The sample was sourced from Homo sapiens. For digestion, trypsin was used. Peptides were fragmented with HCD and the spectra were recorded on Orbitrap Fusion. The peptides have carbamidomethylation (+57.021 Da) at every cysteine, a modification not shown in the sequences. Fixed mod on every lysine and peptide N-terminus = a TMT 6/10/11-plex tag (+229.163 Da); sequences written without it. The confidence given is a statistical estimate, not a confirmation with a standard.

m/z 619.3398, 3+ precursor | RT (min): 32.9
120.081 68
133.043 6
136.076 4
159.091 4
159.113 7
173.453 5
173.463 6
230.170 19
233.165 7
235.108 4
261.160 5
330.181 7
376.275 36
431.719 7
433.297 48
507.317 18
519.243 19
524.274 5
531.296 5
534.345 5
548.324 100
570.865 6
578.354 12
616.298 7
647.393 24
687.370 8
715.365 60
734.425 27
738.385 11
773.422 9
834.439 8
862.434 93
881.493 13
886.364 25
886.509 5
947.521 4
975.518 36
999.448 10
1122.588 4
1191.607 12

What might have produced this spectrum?
CEPVFLFSVN(+0.98)GK
Conf.: 99%

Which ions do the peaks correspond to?
548.324,y3
862.434,b5
120.081,Imm-F
715.365,b4
433.297,y2
376.275,y1
975.518,b6
734.425,y5
647.393,y4
230.170,cleaved tag
519.243,b2
881.493,y6
1191.607,b8-H2O
834.439,a5
687.370,a4
233.165,int(FL-CO)
616.298,b3
133.043,Imm-C(cam)
261.160,int(FL)
531.296,y3-NH3
1122.588,b7
235.108,int(FS)
947.521,a6

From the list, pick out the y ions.
y1, y2, y3, y4, y5 and y6.